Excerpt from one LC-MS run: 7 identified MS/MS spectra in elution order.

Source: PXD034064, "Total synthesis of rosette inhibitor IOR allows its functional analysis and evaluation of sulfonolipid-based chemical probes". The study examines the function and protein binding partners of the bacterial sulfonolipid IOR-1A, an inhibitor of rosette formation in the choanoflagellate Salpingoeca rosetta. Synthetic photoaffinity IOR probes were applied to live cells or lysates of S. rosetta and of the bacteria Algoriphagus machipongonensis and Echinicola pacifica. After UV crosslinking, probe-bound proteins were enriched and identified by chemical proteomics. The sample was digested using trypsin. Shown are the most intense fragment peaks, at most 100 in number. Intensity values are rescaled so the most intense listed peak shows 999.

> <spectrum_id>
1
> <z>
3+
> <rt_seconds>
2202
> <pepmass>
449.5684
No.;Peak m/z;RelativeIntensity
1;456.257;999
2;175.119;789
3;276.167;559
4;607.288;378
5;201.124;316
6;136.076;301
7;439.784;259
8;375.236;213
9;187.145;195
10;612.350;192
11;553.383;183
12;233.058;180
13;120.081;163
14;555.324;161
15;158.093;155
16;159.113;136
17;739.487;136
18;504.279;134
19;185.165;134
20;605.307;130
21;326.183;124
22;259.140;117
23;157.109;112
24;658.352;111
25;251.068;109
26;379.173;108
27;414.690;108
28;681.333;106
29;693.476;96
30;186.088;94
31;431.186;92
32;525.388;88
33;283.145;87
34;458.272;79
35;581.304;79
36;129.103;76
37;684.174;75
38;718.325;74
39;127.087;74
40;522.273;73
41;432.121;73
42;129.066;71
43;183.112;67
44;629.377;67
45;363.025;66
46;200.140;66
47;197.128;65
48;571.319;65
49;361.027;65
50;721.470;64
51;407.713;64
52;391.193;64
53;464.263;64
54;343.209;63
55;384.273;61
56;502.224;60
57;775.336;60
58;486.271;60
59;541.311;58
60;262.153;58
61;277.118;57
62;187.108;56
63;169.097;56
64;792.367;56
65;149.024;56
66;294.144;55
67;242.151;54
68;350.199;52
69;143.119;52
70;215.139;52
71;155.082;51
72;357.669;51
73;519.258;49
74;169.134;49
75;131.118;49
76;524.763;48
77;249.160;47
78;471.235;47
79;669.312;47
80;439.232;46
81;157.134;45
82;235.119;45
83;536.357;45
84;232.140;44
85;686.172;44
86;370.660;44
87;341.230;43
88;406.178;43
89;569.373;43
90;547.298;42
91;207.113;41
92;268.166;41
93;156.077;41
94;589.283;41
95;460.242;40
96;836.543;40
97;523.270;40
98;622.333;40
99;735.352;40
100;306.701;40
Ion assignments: 175.119 = y(1), 276.167 = y(2), 375.236 = y(3), 504.279 = y(4), 607.288 = y(5), 735.352 = y(6), 792.367 = y(7), 341.230 = b(3), 456.257 = b(4), 555.324 = b(5), 612.350 = b(6), 157.109 = y(1)-18, 158.093 = y(1)-17, 259.140 = y(2)-17, 486.271 = y(4)-18, 589.283 = y(5)-18, 718.325 = y(6)-17, 775.336 = y(7)-17, 439.232 = b(4)-17
Interpretation: RALDVGQCEVTR
ID confidence: fairly confident, 90%

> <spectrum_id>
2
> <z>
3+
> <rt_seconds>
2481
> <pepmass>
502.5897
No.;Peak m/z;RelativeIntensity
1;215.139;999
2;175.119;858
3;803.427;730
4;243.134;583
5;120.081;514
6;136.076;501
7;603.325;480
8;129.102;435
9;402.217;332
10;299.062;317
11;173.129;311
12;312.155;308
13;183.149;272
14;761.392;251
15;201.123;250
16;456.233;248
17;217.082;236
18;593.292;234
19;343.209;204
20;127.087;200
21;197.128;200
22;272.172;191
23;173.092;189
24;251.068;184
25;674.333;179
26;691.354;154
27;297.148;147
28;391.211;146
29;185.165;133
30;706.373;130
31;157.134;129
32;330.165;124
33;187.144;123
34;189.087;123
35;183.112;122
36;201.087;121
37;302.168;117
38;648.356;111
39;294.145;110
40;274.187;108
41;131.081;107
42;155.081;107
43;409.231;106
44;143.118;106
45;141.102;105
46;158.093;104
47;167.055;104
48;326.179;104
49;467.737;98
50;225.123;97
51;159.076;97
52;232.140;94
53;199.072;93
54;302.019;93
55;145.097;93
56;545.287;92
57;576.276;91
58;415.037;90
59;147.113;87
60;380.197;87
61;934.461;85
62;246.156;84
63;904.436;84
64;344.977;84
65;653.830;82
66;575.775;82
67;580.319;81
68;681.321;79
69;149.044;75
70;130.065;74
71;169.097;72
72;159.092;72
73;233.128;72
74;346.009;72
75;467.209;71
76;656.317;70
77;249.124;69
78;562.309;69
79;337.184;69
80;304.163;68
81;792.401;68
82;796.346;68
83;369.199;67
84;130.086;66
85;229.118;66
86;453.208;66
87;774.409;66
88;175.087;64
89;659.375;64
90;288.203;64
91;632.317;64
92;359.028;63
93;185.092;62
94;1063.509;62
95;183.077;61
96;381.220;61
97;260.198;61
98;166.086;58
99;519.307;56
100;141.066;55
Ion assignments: 175.119 = y(1), 232.140 = y(2), 369.199 = y(3), 456.233 = y(4), 593.292 = y(5), 297.148 = y(5)^2, 706.373 = y(6), 803.427 = y(7), 402.217 = y(7)^2, 934.461 = y(8), 467.737 = y(8)^2, 1063.509 = y(9), 575.775 = y(10)^2, 632.317 = y(11)^2, 243.134 = b(2), 158.093 = y(1)-17, 225.123 = b(2)-18, 215.139 = a(2), 312.155 = int ELS-18, 330.165 = int ELS, 576.276 = y(10)^2 M+1
Interpretation: IELSEMPLHSHGR
ID confidence: confident, 99%

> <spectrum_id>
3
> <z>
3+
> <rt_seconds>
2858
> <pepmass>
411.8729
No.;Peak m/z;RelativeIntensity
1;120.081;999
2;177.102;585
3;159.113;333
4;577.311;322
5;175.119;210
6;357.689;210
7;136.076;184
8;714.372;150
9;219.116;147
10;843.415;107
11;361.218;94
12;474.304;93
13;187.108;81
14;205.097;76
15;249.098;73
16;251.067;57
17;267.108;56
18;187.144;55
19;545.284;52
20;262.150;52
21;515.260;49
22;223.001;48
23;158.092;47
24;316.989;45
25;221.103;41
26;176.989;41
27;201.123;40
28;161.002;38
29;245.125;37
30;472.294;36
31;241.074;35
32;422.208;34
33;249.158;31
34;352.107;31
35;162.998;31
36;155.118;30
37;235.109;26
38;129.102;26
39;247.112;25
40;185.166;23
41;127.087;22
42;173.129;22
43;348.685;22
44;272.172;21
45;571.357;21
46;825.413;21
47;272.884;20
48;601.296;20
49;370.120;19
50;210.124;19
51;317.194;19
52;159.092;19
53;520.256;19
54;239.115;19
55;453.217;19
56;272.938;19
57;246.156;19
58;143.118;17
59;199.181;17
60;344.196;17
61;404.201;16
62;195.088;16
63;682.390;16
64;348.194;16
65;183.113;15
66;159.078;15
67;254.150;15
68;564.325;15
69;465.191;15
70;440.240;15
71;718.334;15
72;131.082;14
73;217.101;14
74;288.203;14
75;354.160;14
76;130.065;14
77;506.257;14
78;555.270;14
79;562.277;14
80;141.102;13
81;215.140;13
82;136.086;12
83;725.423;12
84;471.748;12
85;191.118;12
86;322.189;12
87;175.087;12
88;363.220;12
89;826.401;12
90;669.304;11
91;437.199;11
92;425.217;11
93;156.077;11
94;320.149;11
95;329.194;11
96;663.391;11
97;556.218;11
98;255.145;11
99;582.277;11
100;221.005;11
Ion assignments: 175.119 = y(1), 262.150 = y(2), 361.218 = y(3), 474.304 = y(4), 577.311 = y(5), 714.372 = y(6), 357.689 = y(6)^2, 843.415 = y(7), 422.208 = y(7)^2, 471.748 = y(8)^2, 515.260 = y(9)^2, 205.097 = b(2), 437.199 = b(8)^2, 158.092 = y(1)-17, 245.125 = y(2)-17, 344.196 = y(3)-17, 348.685 = y(6)-18^2, 506.257 = y(9)-18^2, 320.149 = b(6)-18^2, 177.102 = a(2), 159.113 = int SV-28, 187.108 = int SV, 217.101 = int CI, 235.109 = int FS, 239.115 = int EH-28, 241.074 = int HC, 249.098 = int EH-18, 267.108 = int EH, 352.107 = int EHC-18, 354.160 = int HCI, 370.120 = int EHC, 120.081 = imm F
Interpretation: GFSVEHCIVSR
ID confidence: fairly confident, 90%

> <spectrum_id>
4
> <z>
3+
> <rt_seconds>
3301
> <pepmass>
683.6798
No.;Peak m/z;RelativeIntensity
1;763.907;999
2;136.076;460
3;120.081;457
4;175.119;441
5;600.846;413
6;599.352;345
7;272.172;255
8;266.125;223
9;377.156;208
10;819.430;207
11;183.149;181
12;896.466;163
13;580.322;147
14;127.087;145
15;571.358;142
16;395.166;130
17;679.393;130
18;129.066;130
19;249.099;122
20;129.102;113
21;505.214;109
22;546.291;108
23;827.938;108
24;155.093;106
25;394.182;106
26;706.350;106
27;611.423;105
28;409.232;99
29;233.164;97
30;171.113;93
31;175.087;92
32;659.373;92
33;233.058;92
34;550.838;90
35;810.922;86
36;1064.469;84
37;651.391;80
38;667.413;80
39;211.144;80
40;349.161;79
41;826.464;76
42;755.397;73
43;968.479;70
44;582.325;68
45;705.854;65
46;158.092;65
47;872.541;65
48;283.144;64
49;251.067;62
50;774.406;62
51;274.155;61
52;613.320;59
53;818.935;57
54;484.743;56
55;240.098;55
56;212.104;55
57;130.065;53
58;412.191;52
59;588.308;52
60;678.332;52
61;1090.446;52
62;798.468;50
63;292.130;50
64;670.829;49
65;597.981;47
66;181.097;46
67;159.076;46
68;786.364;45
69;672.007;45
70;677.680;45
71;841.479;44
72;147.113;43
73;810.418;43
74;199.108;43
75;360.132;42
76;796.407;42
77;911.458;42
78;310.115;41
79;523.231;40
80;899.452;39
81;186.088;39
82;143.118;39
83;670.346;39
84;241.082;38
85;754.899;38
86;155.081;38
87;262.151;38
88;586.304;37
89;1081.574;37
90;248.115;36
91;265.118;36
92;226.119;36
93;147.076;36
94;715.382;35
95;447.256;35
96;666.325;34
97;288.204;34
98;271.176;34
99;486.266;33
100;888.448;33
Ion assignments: 175.119 = y(1), 288.204 = y(2), 611.423 = y(5), 872.541 = y(7), 600.846 = y(10)^2, 715.382 = y(12)^2, 763.907 = y(13)^2, 827.938 = y(14)^2, 896.466 = y(15)^2, 597.981 = y(15)^3, 395.166 = b(3), 523.231 = b(4), 158.092 = y(1)-17, 271.176 = y(2)-17, 754.899 = y(13)-18^2, 755.397 = y(13)-17^2, 818.935 = y(14)-18^2, 819.430 = y(14)-17^2, 240.098 = b(2)-18, 241.082 = b(2)-17, 377.156 = b(3)-18, 505.214 = b(4)-18, 677.680 = precursor-18^3, 394.182 = int QHQ, 120.081 = imm F
Interpretation: EQHQPNDGRDNFPLLLR
ID confidence: confident, 99%

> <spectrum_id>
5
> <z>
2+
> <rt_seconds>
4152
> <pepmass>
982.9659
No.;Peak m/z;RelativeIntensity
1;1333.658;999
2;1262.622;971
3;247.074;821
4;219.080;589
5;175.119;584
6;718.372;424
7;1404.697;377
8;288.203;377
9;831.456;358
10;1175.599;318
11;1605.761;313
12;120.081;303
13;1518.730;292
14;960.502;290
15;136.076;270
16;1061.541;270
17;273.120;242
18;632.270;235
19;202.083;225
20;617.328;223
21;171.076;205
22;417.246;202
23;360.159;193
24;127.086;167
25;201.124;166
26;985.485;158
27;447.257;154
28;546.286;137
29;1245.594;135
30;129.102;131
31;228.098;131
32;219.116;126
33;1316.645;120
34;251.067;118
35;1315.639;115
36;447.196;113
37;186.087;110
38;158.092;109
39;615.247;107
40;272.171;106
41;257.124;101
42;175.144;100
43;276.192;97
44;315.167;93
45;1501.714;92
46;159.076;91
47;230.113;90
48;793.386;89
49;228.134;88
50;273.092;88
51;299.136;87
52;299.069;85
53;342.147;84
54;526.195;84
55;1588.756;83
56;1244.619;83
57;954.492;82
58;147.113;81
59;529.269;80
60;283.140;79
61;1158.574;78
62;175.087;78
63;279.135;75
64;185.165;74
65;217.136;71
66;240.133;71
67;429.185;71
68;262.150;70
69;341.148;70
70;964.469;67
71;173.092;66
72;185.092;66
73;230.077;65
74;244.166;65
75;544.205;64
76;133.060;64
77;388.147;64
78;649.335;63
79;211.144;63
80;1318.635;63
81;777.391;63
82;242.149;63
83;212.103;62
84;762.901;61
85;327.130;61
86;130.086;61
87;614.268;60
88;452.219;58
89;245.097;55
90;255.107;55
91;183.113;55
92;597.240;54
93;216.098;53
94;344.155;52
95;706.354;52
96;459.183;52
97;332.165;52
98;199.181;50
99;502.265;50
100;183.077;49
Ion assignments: 175.119 = y(1), 288.203 = y(2), 417.246 = y(3), 546.286 = y(4), 617.328 = y(5), 718.372 = y(6), 831.456 = y(7), 960.502 = y(8), 1061.541 = y(9), 1175.599 = y(10), 1262.622 = y(11), 1333.658 = y(12), 1404.697 = y(13), 1518.730 = y(14), 1605.761 = y(15), 247.074 = b(2), 360.159 = b(3), 447.196 = b(4), 632.270 = b(6), 158.092 = y(1)-17, 1158.574 = y(10)-17, 1244.619 = y(11)-18, 1245.594 = y(11)-17, 1315.639 = y(12)-18, 1316.645 = y(12)-17, 1501.714 = y(14)-17, 1588.756 = y(15)-17, 342.147 = b(3)-18, 429.185 = b(4)-18, 544.205 = b(5)-17, 615.247 = b(6)-17, 219.080 = a(2), 332.165 = a(3), 159.076 = int AS, 173.092 = int TA, 183.113 = int LS-18, 186.087 = int NA, 201.124 = int LS, 202.083 = int SN, 212.103 = int AAS-18, 216.098 = int NT, 230.113 = int AAS, 255.107 = int SNA-18, 257.124 = int NAA, 273.120 = int SNA, 315.167 = int LSN, 344.155 = int SNAA
Interpretation: DMLSNAASNTELTAEEIR
ID confidence: confident, 99%

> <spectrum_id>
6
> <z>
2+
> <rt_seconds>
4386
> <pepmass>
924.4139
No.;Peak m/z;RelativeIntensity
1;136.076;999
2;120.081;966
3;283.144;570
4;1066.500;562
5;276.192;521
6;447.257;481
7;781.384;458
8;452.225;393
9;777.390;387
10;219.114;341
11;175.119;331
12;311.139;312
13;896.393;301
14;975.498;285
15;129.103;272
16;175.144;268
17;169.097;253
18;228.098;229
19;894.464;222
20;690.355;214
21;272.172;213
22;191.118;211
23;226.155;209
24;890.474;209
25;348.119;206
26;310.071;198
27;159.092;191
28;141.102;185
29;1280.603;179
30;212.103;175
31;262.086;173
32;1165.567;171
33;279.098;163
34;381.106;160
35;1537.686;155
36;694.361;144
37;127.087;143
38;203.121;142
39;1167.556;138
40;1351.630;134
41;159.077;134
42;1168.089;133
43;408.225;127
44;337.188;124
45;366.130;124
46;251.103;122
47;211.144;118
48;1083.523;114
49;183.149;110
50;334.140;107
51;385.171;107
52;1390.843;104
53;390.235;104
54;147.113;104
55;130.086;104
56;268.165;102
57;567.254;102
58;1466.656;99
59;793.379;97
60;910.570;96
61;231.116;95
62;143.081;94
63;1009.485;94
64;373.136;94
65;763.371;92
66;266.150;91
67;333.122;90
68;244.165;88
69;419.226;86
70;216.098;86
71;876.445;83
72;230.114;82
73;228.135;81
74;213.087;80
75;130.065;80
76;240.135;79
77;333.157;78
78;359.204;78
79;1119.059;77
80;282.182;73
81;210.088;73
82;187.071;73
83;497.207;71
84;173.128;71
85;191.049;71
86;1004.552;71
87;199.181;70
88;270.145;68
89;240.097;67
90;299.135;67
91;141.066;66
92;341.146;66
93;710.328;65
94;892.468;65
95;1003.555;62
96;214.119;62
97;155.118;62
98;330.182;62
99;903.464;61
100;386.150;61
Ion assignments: 175.119 = y(1), 710.328 = y(5), 896.393 = y(7), 1009.485 = y(8), 1066.500 = y(9), 1165.567 = y(10), 1280.603 = y(11), 1351.630 = y(12), 1466.656 = y(13), 1537.686 = y(14), 311.139 = b(2), 497.207 = b(4), 283.144 = a(2), 228.135 = int GLG, 334.140 = int FAD, 373.136 = int ADAD, 120.081 = imm F, 136.076 = imm Y
Interpretation: YFADADVGLGEQEMFR
ID confidence: confident, 99%

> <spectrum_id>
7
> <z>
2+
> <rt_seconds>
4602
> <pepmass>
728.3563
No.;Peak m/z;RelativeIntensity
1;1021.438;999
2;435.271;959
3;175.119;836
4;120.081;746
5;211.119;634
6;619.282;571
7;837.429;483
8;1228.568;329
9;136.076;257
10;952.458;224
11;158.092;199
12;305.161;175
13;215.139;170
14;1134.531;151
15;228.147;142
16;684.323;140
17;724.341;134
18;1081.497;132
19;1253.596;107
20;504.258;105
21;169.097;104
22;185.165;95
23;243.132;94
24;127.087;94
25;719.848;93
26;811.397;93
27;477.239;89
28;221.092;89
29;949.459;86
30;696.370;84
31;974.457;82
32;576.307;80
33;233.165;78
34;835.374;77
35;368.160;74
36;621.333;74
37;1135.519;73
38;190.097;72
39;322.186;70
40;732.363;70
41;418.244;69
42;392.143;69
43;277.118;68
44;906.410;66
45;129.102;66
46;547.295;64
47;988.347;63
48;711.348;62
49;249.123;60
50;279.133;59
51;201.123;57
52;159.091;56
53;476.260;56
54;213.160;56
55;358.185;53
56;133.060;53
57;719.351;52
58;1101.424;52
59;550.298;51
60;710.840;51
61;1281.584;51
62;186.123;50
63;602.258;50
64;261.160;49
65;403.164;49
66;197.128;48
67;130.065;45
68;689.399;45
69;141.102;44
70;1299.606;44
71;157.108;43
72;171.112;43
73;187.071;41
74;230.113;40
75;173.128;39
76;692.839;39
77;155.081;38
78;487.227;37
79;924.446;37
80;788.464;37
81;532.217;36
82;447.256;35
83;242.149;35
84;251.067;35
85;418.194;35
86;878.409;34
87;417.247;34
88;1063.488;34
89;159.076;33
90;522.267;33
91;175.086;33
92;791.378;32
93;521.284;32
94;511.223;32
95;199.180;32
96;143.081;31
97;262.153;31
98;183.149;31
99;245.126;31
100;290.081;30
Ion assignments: 175.119 = y(1), 322.186 = y(2), 435.271 = y(3), 550.298 = y(4), 621.333 = y(5), 724.341 = y(6), 837.429 = y(7), 952.458 = y(8), 1081.497 = y(9), 1228.568 = y(10), 692.839 = y(11)^2, 228.147 = b(2), 504.258 = b(4), 619.282 = b(5), 732.363 = b(6), 835.374 = b(7), 418.194 = b(7)^2, 906.410 = b(8), 1021.438 = b(9), 511.223 = b(9)^2, 1134.531 = b(10), 1281.584 = b(11), 157.108 = y(1)-18, 158.092 = y(1)-17, 305.161 = y(2)-17, 418.244 = y(3)-17, 1063.488 = y(9)-18, 684.323 = y(11)-17^2, 211.119 = b(2)-17, 358.185 = b(3)-17, 487.227 = b(4)-17, 602.258 = b(5)-17, 476.260 = a(4), 1253.596 = a(11), 719.351 = precursor-18^2, 719.848 = precursor-17^2, 159.076 = int AD-28, 187.071 = int AD, 233.165 = int LF-28, 249.123 = int FE-28, 261.160 = int LF, 277.118 = int FE, 290.081 = int CAD, 392.143 = int FED, 403.164 = int DLCA, 120.081 = imm F
Interpretation: ARFEDLCADLFR
ID confidence: fairly confident, 90%